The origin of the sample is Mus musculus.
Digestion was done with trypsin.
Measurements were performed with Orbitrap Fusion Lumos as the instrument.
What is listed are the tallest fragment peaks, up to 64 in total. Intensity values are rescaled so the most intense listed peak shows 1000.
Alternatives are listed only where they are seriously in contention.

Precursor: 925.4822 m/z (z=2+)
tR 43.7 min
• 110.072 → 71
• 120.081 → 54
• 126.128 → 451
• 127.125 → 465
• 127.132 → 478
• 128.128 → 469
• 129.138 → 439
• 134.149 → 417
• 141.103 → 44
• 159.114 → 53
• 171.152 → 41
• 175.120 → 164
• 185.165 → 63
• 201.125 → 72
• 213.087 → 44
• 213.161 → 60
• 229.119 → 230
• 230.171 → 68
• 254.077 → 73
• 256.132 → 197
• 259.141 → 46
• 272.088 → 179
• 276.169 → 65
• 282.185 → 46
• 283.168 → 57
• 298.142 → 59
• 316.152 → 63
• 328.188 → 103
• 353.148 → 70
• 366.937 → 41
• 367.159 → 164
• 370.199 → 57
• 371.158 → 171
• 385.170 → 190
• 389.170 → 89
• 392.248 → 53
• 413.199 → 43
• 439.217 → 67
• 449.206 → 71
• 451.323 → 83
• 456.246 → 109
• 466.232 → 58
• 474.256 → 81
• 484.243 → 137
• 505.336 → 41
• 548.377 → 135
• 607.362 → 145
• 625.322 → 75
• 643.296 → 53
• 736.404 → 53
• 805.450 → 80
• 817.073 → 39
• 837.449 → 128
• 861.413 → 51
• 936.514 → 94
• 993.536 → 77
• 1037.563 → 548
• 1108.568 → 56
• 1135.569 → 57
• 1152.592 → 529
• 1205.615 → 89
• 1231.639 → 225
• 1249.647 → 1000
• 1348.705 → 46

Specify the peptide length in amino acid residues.
Its length is 17 residues.

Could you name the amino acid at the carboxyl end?
Arginine, written R.

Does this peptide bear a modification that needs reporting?
Yes, the peptide carries deamidation on N8.

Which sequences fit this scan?
LDSSVVPN[Deamidated]TVTEFAITR (almost certain)

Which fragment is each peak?
m/z 1249.647: y11
m/z 1037.563: y9
m/z 1152.592: y10
m/z 229.119: b2
m/z 1231.639: y11-18
m/z 385.170: b4-18
m/z 175.120: y1
m/z 607.362: y5
m/z 484.243: b5-18
m/z 837.449: y7
m/z 936.514: y8
m/z 389.170: DSSV internal
m/z 625.322: y11^2
m/z 201.125: a2
m/z 449.206: TEFA internal
m/z 276.169: y2
m/z 316.152: b3
m/z 298.142: b3-18
m/z 1135.569: y10-17
m/z 120.081: imm(F)
m/z 736.404: y6
m/z 643.296: PN[Deamidated]TVTE internal
m/z 1348.705: y12
m/z 259.141: y2-17
m/z 213.087: PN[Deamidated] internal

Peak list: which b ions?
b2 and b3.

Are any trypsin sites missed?
No, none.